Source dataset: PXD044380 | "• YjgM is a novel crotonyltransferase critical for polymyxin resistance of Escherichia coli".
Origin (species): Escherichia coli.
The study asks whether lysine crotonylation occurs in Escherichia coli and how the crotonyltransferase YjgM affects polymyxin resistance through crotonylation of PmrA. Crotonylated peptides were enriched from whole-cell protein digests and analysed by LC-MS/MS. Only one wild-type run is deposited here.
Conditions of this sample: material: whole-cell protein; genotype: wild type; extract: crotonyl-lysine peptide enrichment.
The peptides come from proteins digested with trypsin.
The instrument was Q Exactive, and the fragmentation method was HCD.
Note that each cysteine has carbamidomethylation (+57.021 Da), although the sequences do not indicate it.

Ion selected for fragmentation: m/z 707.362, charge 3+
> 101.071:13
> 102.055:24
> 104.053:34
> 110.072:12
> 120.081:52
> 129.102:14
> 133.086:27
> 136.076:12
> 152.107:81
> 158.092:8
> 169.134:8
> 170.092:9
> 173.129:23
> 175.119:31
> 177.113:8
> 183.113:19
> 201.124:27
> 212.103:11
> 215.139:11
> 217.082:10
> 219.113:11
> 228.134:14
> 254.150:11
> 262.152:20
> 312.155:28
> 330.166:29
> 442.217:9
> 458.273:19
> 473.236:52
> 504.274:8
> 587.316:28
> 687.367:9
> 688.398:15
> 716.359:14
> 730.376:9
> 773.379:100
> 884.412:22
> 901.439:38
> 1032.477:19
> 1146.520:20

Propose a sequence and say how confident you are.
LSELFASLLNMQGEEK[+68.0262]SR
Estimated confidence: 99%

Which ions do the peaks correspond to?
175.119 y1 +R
262.152 y2 +S
458.273 y3 +K[+68.0262]
587.316 y4 +E
716.359 y5 +E
773.379 y6 +G
901.439 y7 +Q
1032.477 y8 +M
1146.520 y9 +N
201.124 b2 +LS
330.166 b3 +E
158.092 y1-NH3
884.412 y7-NH3
442.217 y7-H2O++
183.113 b2-H2O
312.155 b3-H2O
173.129 a2
217.082 int. SE
219.113 int. FA
228.134 int. LN
101.071 imm Q
102.055 imm E
104.053 imm M
120.081 imm F

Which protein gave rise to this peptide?
Mannose-6-phosphate isomerase (manA, P00946), residues 180 to 197.